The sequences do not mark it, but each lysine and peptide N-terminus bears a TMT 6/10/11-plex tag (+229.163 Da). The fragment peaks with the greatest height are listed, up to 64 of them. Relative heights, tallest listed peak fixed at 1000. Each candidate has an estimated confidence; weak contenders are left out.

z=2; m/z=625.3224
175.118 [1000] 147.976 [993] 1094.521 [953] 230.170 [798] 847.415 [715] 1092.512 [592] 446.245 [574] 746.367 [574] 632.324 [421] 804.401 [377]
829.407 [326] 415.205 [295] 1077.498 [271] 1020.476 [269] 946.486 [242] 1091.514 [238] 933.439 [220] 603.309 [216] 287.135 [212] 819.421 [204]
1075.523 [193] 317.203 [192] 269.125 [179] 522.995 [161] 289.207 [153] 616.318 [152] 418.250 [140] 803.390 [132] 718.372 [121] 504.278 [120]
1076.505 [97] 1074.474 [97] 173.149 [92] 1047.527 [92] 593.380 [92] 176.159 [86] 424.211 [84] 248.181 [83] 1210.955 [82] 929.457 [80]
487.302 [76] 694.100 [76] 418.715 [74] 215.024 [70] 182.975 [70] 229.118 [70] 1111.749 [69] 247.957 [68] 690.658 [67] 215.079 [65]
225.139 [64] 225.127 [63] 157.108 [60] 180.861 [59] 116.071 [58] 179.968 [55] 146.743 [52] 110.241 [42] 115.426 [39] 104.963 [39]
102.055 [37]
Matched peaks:
102.055: imm(E)
157.108: y1-H2O
175.118: y1
229.118: int(VE)
230.170: tag ion
287.135: y2-NH3
289.207: a1
317.203: b1
418.250: a2
446.245: b2
504.278: y4
616.318: precursor-H2O++
632.324: b3
718.372: a4
746.367: b4
804.401: y6
819.421: a5
829.407: b5-H2O
847.415: b5
929.457: b6-NH3
933.439: y7
946.486: b6
1047.527: a7
1075.523: b7
Candidate sequences:
1) SEWNTVER | very strong
Precursor error: +0.1 ppm; Bonds covered: 7 of 7; From protein: Pescadillo homolog (PES1, A0A8P0SHP6); Order not fixed by the main ion series: none

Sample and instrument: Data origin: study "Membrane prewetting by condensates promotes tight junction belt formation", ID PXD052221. Source organism: Canis lupus familiaris. Conditions of this sample: strain: MDCK-II. Digestion of the proteins employed trypsin. Note that the instrument was Orbitrap Fusion Lumos.